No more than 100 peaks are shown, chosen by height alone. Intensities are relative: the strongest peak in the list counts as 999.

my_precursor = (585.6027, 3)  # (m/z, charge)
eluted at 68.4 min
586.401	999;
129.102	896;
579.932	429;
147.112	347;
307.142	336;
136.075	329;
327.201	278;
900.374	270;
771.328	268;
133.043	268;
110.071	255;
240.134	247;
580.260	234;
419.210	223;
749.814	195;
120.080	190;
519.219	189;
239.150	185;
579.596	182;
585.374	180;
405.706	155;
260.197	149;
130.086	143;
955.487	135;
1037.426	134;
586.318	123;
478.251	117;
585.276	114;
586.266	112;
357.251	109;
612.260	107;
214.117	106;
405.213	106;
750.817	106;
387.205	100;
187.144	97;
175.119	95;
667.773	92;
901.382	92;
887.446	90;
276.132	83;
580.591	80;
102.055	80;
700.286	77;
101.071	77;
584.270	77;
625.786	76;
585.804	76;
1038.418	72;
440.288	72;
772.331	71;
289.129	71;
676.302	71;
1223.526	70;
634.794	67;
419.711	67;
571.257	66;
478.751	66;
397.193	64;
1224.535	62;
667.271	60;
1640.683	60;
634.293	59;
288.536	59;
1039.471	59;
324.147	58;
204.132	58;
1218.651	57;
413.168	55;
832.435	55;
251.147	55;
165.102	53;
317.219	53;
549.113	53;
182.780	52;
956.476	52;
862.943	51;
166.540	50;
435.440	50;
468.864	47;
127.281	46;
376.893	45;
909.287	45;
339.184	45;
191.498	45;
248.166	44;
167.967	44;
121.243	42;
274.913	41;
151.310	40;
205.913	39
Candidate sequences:
1. QKFQWHEAETYC(+57.02)K	high, 99%
Formula: C79H111N21O23S
Monoisotopic mass: 1753.7882 Da
Precursor error: -1.1 ppm
Intensity explained: 55%
Bonds covered: 10 of 12
Source protein: Macrophage mannose receptor 1 (MRC1, P22897)
Order not fixed by the main ion series: Q1-K2, T10-Y11
Annotated peaks: {"101.07": "a1", "102.06": "imm E", "110.07": "imm H", "120.08": "b2-H2O++", "129.10": "y1-H2O", "130.09": "y1-NH3", "133.04": "imm C(cam)", "136.08": "imm Y", "147.11": "y1", "239.15": "b2-H2O", "240.13": "b2-NH3", "276.13": "internal FQ", "289.13": "y2-H2O", "307.14": "y2", "324.15": "internal WH", "387.21": "b3-NH3", "419.21": "b6-H2O++", "419.71": "b6-H2O++ M+1", "519.22": "y8++", "571.26": "y4", "579.60": "p-H2O+++", "579.93": "p-NH3+++", "612.26": "y9++", "634.29": "b10-H2O++", "634.79": "b10-NH3++", "667.27": "y10-H2O++", "667.77": "y10-NH3++", "676.30": "y10++", "700.29": "y5", "749.81": "y11++", "771.33": "y6", "772.33": "y6 M+1", "900.37": "y7", "901.38": "y7 M+1", "1037.43": "y8", "1223.53": "y9", "1224.54": "y9 M+1"}

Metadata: Source species: Homo sapiens. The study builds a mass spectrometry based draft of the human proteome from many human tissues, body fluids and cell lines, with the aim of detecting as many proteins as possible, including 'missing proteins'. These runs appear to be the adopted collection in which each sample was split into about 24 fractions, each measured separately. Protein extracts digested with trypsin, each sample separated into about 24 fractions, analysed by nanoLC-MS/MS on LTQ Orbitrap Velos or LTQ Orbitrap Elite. Proteins were cut into peptides with trypsin. Fragmentation | HCD.